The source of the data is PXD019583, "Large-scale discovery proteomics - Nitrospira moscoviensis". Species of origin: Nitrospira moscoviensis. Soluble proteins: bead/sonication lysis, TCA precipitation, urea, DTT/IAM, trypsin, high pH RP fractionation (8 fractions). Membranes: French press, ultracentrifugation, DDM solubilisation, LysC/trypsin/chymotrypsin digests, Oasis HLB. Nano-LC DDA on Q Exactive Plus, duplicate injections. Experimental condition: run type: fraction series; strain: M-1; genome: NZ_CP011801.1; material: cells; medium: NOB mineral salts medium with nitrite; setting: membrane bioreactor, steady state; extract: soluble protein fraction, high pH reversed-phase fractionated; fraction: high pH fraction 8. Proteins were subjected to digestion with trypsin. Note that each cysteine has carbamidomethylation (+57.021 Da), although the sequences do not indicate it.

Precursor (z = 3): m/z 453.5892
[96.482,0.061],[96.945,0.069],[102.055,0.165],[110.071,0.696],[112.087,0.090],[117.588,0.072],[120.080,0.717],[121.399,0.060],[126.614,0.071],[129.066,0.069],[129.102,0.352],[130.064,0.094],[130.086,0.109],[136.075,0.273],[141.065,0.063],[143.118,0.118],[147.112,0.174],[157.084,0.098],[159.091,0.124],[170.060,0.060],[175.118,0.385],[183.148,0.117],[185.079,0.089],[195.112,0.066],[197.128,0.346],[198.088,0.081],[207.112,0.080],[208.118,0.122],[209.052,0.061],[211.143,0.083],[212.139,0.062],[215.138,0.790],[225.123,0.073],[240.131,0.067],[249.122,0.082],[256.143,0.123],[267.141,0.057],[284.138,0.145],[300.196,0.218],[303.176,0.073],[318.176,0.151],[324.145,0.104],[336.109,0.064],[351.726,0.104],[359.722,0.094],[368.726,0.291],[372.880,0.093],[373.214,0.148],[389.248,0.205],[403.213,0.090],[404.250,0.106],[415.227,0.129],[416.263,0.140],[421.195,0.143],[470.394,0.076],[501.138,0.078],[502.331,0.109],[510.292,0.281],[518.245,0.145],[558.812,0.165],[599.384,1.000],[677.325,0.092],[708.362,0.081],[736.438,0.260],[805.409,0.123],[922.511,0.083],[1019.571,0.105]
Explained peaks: {"y5": 599.384, "a2": 215.138, "immonium H": 110.071, "y1": 175.118, "y6^2": 368.726, "y8^2": 510.292, "y6": 736.438, "y5^2": 300.196, "y3": 389.248, "a1": 102.055, "y9^2": 558.812, "internal PW": 284.138, "internal PPWH": 518.245, "internal PWH": 421.195, "immonium W": 159.091, "internal PW-28": 256.143, "internal LP-28": 183.148, "y4": 502.331, "y8": 1019.571, "internal WH": 324.145, "y6-18^2": 359.722, "y9^3": 372.880, "immonium R-17": 112.087, "internal LP": 211.143, "y7": 922.511, "b2-18": 225.123, "internal PP": 195.112}
Assignment: ELPPWHPLTIR
How sure: almost certain
Alternative assignments: none
PTMs: none
Precursor error: -3.6 ppm
Matched intensity: 55%
Bond coverage: 8 of 10
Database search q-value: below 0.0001
Protein match: TniQ domain-containing protein (NITMOv2_0117, A0A0K2G7H6)
Species: Nitrospira moscoviensis
Stretches of unproven order: E1-L2, T9-I10